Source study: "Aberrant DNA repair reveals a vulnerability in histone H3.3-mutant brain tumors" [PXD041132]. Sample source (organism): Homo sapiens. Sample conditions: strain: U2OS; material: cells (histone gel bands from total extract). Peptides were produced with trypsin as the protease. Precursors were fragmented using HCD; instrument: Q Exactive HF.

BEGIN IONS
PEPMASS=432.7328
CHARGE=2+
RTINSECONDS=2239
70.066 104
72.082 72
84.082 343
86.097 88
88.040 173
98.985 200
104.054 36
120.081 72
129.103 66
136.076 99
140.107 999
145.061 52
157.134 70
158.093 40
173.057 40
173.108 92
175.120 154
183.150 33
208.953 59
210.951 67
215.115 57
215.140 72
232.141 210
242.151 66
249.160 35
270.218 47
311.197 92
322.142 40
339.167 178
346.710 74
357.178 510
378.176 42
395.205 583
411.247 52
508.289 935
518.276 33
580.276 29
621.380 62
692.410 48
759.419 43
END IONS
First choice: DGK[Propionyl]LYGR, probability 0.90
Modifications: propionylation on K3 | Chemical formula: C38H61N11O12 | Calculated mass: 863.4501 Da | Precursor error: +1.1 ppm | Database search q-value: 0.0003 | Measured neutral mass: 863.451 Da | Stretches of unproven order: D1-G2
Labelled peaks:
86.097 → immonium L/I
88.040 → a1
136.076 → immonium Y
145.061 → a2
158.093 → y1-NH3
173.057 → b2
175.120 → y1
215.115 → y2-NH3
232.141 → y2
242.151 → int GK[Propionyl]
339.167 → b3-H2O
346.710 → y5²⁺
357.178 → b3
378.176 → y3-NH3
395.205 → y3
508.289 → y4
692.410 → y5